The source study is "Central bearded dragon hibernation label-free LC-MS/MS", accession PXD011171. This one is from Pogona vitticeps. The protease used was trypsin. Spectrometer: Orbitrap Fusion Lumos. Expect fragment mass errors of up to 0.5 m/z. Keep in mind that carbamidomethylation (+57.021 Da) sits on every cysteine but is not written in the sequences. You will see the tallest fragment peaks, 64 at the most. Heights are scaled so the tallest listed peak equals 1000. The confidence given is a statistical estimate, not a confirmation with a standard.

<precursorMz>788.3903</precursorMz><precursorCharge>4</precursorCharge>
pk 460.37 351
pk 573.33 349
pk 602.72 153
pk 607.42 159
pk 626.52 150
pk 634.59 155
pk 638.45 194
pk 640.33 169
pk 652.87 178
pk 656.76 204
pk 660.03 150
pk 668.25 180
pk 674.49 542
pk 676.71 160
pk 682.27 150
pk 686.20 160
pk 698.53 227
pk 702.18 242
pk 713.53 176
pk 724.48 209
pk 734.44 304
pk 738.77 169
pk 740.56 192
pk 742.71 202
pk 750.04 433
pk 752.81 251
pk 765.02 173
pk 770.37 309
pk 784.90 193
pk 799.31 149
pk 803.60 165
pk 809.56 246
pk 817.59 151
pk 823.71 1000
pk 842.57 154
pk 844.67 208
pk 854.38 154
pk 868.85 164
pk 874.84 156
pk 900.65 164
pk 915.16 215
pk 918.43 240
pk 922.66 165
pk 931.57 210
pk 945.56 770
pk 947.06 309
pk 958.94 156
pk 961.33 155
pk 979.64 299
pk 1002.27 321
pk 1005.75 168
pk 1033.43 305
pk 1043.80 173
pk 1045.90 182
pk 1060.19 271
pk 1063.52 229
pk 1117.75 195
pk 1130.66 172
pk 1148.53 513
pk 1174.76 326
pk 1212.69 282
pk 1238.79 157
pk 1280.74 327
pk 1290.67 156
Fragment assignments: y(4) 460.37; y(5) +I 573.33; y(6) +T 674.49; y(8) +DE 918.43; y(9) +D 1033.43; y(10) +D 1148.53; b(13)²⁺ 750.04; b(14)²⁺ +F 823.71; b(16)²⁺ +PF 945.56; b(17)²⁺ +L 1002.27; b(20)²⁺ +DDD 1174.76; b(7)-H2O 770.37; b(22)-H2O²⁺ 1280.74
What it could be:
* MSSQPKERPESLQFPFLDDDETIATIR: 90%
Modified residues: none | Elemental formula: C137H216N36O47S | Calculated monoisotopic mass: 3149.5339 Da | Precursor mass error: -0.6 ppm | Intensity explained: 37% | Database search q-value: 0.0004 | From protein: 2',3'-cyclic-nucleotide 3'-phosphodiesterase (CNP, A0A6J0V362) | Protein positions: 62-88